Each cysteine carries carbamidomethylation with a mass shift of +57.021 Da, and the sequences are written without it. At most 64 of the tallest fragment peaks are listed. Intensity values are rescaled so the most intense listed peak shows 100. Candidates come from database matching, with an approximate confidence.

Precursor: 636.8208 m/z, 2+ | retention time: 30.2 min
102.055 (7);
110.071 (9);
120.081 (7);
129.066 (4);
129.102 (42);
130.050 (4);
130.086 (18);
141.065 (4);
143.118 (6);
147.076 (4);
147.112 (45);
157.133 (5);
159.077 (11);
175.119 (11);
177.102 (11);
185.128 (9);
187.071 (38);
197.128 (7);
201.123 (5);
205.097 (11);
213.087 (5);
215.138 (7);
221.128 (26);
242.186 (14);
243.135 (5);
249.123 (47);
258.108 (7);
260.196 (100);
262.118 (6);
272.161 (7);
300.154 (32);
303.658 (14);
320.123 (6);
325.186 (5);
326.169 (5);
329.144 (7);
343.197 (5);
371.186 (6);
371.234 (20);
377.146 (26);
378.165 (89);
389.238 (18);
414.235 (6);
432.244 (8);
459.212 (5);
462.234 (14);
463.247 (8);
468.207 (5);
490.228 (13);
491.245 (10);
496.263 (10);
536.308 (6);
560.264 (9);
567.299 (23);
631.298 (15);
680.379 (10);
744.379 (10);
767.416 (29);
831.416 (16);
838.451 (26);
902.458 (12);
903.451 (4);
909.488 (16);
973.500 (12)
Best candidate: GEIAASIATHM[Oxidation]R
Probability correct: 98%
Modifications: oxidation on M11; Precursor error: -1.7 ppm; Intensity explained: 32%; Protein's organism: Homo sapiens
Matched peaks:
102.055 (7) <Imm-E>;
110.071 (9) <Imm-H>;
120.081 (7) <none>;
129.066 (4) <none>;
129.102 (42) <none>;
130.050 (4) <none>;
130.086 (18) <none>;
141.065 (4) <none>;
143.118 (6) <none>;
147.076 (4) <none>;
147.112 (45) <none>;
157.133 (5) <none>;
159.077 (11) <a2+>;
175.119 (11) <y1+>;
177.102 (11) <none>;
185.128 (9) <none>;
187.071 (38) <b2+>;
197.128 (7) <none>;
201.123 (5) <none>;
205.097 (11) <none>;
213.087 (5) <none>;
215.138 (7) <none>;
221.128 (26) <none>;
242.186 (14) <none>;
243.135 (5) <none>;
249.123 (47) <none>;
258.108 (7) <none>;
260.196 (100) <none>;
262.118 (6) <none>;
272.161 (7) <a3+>;
300.154 (32) <b3+>;
303.658 (14) <none>;
320.123 (6) <none>;
325.186 (5) <none>;
326.169 (5) <none>;
329.144 (7) <none>;
343.197 (5) <a4+>;
371.186 (6) <b4+>;
371.234 (20) <none>;
377.146 (26) <none>;
378.165 (89) <none>;
389.238 (18) <none>;
414.235 (6) <none>;
432.244 (8) <none>;
459.212 (5) <y3+>;
462.234 (14) <none>;
463.247 (8) <none>;
468.207 (5) <none>;
490.228 (13) <none>;
491.245 (10) <none>;
496.263 (10) <y4-CH4SO+>;
536.308 (6) <none>;
560.264 (9) <y4+>;
567.299 (23) <y5-CH4SO+>;
631.298 (15) <y5+>;
680.379 (10) <y6-CH4SO+>;
744.379 (10) <y6+>;
767.416 (29) <y7-CH4SO+>;
831.416 (16) <y7+>;
838.451 (26) <y8-CH4SO+>;
902.458 (12) <y8+>;
903.451 (4) <none>;
909.488 (16) <y9-CH4SO+>;
973.500 (12) <y9+>

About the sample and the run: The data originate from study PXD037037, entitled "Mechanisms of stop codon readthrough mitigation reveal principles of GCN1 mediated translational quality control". Species listed for the study: Caenorhabditis elegans and Homo sapiens. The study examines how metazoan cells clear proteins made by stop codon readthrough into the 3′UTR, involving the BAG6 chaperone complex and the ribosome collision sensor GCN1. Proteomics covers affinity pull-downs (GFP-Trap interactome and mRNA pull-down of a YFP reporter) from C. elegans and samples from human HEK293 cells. Proteolysis: trypsin. Acquired on Q Exactive HF with HCD.